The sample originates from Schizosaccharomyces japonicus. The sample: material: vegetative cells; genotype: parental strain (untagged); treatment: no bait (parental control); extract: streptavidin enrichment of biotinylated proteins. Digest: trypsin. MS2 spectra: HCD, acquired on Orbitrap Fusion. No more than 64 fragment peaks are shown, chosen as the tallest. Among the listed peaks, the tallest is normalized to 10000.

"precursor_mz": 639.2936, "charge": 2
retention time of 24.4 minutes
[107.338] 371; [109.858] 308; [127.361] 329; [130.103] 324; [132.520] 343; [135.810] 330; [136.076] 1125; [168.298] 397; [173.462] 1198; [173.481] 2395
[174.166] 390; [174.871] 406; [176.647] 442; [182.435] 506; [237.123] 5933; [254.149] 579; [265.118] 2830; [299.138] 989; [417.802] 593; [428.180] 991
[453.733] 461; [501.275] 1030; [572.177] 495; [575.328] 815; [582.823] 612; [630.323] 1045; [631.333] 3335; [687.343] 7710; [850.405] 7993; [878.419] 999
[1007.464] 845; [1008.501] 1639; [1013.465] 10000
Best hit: TYYYGEQPTR
Certainty: 99%
Modifications: none
Explained intensity: 67%
Backbone bonds with an ion: 5 of 9
Observed mass: 1276.573 Da
Order not shown by the fragments: T1-Y2, Q7-R10
What each peak is:
[107.338] 371 (?); [109.858] 308 (?); [127.361] 329 (?); [130.103] 324 (?); [132.520] 343 (?); [135.810] 330 (?); [136.076] 1125 (immonium Y); [168.298] 397 (?); [173.462] 1198 (?); [173.481] 2395 (?)
[174.166] 390 (?); [174.871] 406 (?); [176.647] 442 (?); [182.435] 506 (?); [237.123] 5933 (a2); [254.149] 579 (?); [265.118] 2830 (b2); [299.138] 989 (?); [417.802] 593 (?); [428.180] 991 (b3)
[453.733] 461 (?); [501.275] 1030 (y4); [572.177] 495 (?); [575.328] 815 (?); [582.823] 612 (?); [630.323] 1045 (y5); [631.333] 3335 (?); [687.343] 7710 (y6); [850.405] 7993 (y7); [878.419] 999 (?)
[1007.464] 845 (?); [1008.501] 1639 (?); [1013.465] 10000 (y8)